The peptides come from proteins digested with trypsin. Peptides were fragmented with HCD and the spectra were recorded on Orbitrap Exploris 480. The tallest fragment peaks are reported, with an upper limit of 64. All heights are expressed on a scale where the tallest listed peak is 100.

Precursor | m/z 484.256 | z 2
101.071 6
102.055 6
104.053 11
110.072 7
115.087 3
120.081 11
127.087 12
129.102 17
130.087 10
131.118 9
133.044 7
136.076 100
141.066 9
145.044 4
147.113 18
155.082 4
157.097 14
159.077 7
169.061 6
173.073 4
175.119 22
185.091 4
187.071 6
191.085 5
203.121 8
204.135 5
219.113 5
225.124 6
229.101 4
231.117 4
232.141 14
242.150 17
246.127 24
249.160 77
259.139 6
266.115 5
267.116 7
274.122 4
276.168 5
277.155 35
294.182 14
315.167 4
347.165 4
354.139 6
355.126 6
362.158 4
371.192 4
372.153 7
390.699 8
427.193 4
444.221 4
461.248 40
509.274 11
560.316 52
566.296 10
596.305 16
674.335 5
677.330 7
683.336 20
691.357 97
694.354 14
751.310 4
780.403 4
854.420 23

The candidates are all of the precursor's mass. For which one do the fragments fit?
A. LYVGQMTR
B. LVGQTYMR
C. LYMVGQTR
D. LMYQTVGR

C
How many b and y ions match? 5 for A, 2 for B, 7 for C and 4 for D.

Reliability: confident
Fragment annotation: 175.119 y1, 276.168 y2, 461.248 y4, 560.316 y5, 691.357 y6, 854.420 y7, 277.155 b2, 444.221 y4-17, 674.335 b6-18, 249.160 a2, 129.102 internal-VG-28, 157.097 internal-VG, 203.121 internal-MV-28, 231.117 internal-MV, 101.071 imm. Q, 104.053 imm. M, 136.076 imm. Y